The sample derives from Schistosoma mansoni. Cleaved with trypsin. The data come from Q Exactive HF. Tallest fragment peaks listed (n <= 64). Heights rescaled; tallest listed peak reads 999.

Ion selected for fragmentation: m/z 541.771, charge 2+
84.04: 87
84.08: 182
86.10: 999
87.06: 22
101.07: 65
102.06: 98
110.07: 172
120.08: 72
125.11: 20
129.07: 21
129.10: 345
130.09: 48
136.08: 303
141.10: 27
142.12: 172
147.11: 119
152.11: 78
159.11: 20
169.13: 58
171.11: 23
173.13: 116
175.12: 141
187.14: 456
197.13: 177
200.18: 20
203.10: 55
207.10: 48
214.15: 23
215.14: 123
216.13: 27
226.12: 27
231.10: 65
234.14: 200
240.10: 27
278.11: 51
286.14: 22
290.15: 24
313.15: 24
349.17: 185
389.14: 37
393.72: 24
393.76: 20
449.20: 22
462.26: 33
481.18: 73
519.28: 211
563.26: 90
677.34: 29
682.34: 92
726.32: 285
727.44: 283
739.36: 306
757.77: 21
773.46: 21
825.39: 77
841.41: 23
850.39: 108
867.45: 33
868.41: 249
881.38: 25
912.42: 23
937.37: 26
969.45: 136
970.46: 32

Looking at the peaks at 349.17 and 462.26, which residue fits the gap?
The peaks are 113.09 apart, matching leucine or isoleucine (L/I) with residue mass 113.08.

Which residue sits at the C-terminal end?
K, that is, lysine.

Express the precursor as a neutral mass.
1081.527 Da, which is the difference m/z − 1.00728 multiplied by 2.

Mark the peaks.
147.11  y1 +K
234.14  y2 +S
349.17  y3 +D
462.26  y4 +I
519.28  y5 +G
682.34  y6 +Y
739.36  y7 +G
868.41  y8 +E
969.45  y9 +T
215.14  b2 +LT
129.10  y1-18
130.09  y1-17
216.13  y2-18
850.39  y8-18
197.13  b2-18
187.14  a2
171.11  internal GI
203.10  internal TE-28
231.10  internal TE
278.11  internal GYG
286.14  internal GID
449.20  internal YGID
84.04  imm(E-18)
84.08  imm(K-17)
86.10  imm(L/I)
102.06  imm(E)
136.08  imm(Y)

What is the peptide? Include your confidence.
  LTEGYGIDSK (99%)
Probably mixed in: GNSVYC[Carbamidomethyl]IDR, charge 2, m/z 542.25; its peaks: y1 175.12, y2 290.15, y4 563.26, y5 726.32, y6 825.39, y7 912.42